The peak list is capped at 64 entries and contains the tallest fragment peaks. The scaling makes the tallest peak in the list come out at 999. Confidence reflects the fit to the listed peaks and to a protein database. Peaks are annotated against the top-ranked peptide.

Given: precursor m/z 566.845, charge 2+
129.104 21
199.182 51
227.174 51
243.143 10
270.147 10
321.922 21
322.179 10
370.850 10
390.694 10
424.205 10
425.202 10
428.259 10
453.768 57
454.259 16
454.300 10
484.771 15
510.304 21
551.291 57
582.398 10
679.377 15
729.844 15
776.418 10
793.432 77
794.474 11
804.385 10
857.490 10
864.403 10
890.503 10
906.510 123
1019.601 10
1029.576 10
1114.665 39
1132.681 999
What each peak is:
m/z 199.182: a(2)
m/z 227.174: b(2)
m/z 453.768: y(7)^2
m/z 454.300: b(4)
m/z 510.304: y(8)^2
m/z 551.291: y(4)
m/z 582.398: b(5)
m/z 679.377: y(5)
m/z 776.418: y(6)-NH3
m/z 793.432: y(6)
m/z 794.474: b(7)-NH3
m/z 906.510: y(7)
m/z 1019.601: y(8)
m/z 1132.681: precursor
Candidate sequences:
1) ILLNKTQFR (99%)
PTMs: none
Formula: C52H89N15O13
Calculated monoisotopic mass: 1131.6764 Da
Matched intensity: 85%
Bonds covered: 5 of 8
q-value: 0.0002
Stretches of unproven order: T6-R9

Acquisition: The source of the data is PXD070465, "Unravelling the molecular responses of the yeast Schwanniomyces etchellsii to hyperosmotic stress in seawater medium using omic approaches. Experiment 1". The sample: organism: Schwanniomyces etchellsii; strain: CECT 11406; material: yeast cells. Protease: trypsin. Instrument = TripleTOF 6600+.